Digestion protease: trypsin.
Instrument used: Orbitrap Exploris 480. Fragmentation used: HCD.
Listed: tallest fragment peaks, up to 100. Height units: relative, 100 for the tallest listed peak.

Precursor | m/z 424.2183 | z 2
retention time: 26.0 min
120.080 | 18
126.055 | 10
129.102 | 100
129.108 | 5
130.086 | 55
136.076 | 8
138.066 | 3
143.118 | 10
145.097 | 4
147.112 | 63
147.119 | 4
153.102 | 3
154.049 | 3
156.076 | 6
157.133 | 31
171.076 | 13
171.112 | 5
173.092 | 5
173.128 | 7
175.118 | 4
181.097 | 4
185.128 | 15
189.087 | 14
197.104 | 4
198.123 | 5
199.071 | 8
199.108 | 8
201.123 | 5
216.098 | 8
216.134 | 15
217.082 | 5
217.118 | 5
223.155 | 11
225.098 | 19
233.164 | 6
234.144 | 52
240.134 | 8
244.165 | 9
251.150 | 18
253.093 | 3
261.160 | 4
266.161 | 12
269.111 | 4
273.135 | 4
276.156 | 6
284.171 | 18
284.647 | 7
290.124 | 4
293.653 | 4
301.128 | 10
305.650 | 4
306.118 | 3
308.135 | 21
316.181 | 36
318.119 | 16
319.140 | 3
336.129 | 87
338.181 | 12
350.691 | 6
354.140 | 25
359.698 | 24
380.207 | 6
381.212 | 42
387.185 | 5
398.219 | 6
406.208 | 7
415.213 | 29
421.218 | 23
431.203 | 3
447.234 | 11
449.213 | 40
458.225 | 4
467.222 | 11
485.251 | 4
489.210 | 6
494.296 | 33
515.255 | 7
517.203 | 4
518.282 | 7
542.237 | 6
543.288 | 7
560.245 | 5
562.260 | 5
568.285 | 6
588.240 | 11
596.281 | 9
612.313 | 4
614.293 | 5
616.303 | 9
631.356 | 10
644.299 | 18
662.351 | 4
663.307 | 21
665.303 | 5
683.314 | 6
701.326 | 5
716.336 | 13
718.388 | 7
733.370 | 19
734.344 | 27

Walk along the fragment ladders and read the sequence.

At charge 2+, a precursor m/z of 424.2183 gives a neutral mass of 846.422 Da.

Here is the y series, read from the C-terminus and starting from water plus a proton (19.018):
y1 147.112: +128.094 = K
y2 234.144: +87.032 = S
y3 381.212: +147.068 = F
y4 494.296: +113.084 = L/I
y5 631.356: +137.060 = H
y6 718.388: +87.032 = S
From the last y ion to the whole peptide (MH+): 129.04 = E

b ladder (N-terminus first), start = proton (1.007):
b2 217.082: +216.075 = possibly D + T, or E + S (order not shown)
b3 354.140: +137.058 = H
b4 467.222: +113.082 = L/I
b5 614.293: +147.071 = F
b6 701.326: +87.033 = S
The last b ion falls 128.09 short of MH+ minus water, which corresponds to K

The peptide ESHLFSK is the match, with a theoretical mass of 846.424 Da. These steps cannot tell L from I.

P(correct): 99%
Matched peaks: y1 at 147.112, y2 at 234.144, y3 at 381.212, y4 at 494.296, y5 at 631.356, y5^2 at 316.181, y6 at 718.388, y6^2 at 359.698, b2 at 217.082, b3 at 354.140, b4 at 467.222, b5 at 614.293, b6 at 701.326, y1-18 at 129.102, y1-17 at 130.086, y2-18 at 216.134, y2-17 at 217.118, y6-18^2 at 350.691, b2-18 at 199.071, b3-18 at 336.129, b4-18 at 449.213, b5-18 at 596.281, b6-18 at 683.314, a2 at 189.087, prec-18^2 at 415.213, internal-SH-28 at 197.104, internal-HL-28 at 223.155, internal-SH at 225.098, internal-LF-28 at 233.164, internal-HL at 251.150, internal-LF at 261.160, internal-SHL at 338.181, internal-HLF at 398.219, internal-SHLF at 485.251, immonium F at 120.080